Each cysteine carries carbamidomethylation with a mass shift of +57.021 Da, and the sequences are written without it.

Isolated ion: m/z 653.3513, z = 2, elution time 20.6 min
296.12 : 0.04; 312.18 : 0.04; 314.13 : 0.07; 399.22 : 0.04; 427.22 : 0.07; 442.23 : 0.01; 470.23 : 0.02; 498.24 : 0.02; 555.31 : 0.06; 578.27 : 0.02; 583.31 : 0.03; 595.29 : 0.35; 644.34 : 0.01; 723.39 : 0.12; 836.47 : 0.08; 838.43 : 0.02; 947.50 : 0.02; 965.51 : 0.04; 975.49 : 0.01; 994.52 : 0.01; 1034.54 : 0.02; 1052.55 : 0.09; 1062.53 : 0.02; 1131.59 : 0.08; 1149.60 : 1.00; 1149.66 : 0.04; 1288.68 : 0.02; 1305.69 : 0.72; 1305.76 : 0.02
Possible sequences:
  GVPSEIKPGEHR, 99%
Modifications: none
Calculated monoisotopic mass: 1304.6837 Da
Bond coverage: 9 of 11
Taxon: Caulobacter vibrioides
Neutral mass: 1304.688 Da
Peptide ends: one end was not made by the enzyme
Labelled peaks: {"y2": 312.18, "y4": 498.24, "y5": 595.29, "y6": 723.39, "y7": 836.47, "y8": 965.51, "y9": 1052.55, "y10": 1149.60, "b5": 470.23, "b6": 583.31, "b10": 994.52, "b11": 1131.59, "y5-17": 578.27, "y8-18": 947.50, "y9-18": 1034.54, "a5": 442.23, "a6": 555.31, "parent-18^2+": 644.34, "parent": 1305.69, "internal PSE-18": 296.12, "internal PSE": 314.13, "internal PSEI": 427.22}

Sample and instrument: Taxonomy: Caulobacter vibrioides NA1000. The proteins had been digested by trypsin. MS/MS acquired on timsTOF Pro.